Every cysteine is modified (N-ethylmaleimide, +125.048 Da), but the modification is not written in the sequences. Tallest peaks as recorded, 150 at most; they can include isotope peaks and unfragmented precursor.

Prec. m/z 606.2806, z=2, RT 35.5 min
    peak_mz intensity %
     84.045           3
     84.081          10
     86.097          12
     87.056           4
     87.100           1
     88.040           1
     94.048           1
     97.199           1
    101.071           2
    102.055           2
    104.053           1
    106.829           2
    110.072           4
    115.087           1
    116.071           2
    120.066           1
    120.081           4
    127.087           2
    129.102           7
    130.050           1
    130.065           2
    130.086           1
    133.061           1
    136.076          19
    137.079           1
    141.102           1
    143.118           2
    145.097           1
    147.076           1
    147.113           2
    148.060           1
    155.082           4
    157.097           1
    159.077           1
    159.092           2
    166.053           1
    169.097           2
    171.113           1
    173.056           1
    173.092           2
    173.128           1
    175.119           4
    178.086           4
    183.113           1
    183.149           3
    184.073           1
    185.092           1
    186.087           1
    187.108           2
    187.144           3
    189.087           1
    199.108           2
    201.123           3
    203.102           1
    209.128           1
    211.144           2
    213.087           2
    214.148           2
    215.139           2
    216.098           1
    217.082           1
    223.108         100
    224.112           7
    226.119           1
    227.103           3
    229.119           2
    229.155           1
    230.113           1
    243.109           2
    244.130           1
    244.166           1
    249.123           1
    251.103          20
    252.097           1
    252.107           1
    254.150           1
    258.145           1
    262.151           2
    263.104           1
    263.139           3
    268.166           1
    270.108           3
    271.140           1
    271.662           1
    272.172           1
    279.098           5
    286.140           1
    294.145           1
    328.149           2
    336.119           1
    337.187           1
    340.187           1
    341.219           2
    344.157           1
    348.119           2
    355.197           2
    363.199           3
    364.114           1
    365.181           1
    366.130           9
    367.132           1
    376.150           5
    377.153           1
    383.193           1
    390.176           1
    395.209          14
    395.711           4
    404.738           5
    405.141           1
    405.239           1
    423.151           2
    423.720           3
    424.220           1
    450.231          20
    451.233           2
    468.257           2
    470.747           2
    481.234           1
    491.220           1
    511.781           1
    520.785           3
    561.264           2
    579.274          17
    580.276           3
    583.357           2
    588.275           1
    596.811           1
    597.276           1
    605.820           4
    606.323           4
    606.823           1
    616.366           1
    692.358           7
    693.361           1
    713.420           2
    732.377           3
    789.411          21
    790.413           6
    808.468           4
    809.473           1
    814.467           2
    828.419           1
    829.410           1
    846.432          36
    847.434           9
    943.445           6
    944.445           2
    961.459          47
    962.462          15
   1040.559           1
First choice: SYDGPLESTSR
Certainty: 99%
Intensity explained: 71%
Measured neutral mass: 1210.547 Da
Stretches of unproven order: S1-Y2
Fragment assignments: 84.045 immonium E-H2O, 86.097 immonium L/I, 87.100 immonium L/I M+1, 88.040 immonium D, 102.055 immonium E, 127.087 internal-GP-CO, 136.076 immonium Y, 137.079 immonium Y M+1, 155.082 internal-GP, 173.056 internal-DG, 175.119 y1, 183.149 internal-PL-CO, 189.087 internal-ST, 211.144 internal-PL, 217.082 internal-ES, 223.108 a2, 224.112 a2 M+1, 251.103 b2, 252.107 b2 M+1, 262.151 y2, 268.166 internal-GPL, 270.108 internal-DGP, 279.098 internal-YD, 336.119 internal-YDG, 340.187 internal-PLE, 348.119 b3-H2O, 363.199 y3, 366.130 b3, 367.132 b3 M+1, 383.193 internal-DGPL, 395.209 y7^2, 395.711 y7^2 M+1, 405.141 b4-H2O, 423.151 b4, 423.720 y8^2, 424.220 y8^2 M+1, 450.231 y4, 451.233 y4 M+1, 481.234 y9^2, 561.264 y5-H2O, 579.274 y5, 580.276 y5 M+1, 597.276 p-H2O^2, 692.358 y6, 693.361 y6 M+1, 789.411 y7, 790.413 y7 M+1, 828.419 y8-H2O, 829.410 y8-NH3, 846.432 y8, 847.434 y8 M+1, 943.445 y9-H2O, 944.445 y9-H2O M+1, 961.459 y9, 962.462 y9 M+1

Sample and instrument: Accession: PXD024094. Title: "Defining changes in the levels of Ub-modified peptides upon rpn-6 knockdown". Sample species: Caenorhabditis elegans. The sample: material: whole worms; genotype: wild type; time: day 5 of adulthood; extract: diGly (K-ε-GG) peptide enrichment; treatment: vector RNAi (control). Proteolysis was carried out with trypsin. Setup: Q Exactive HF, HCD.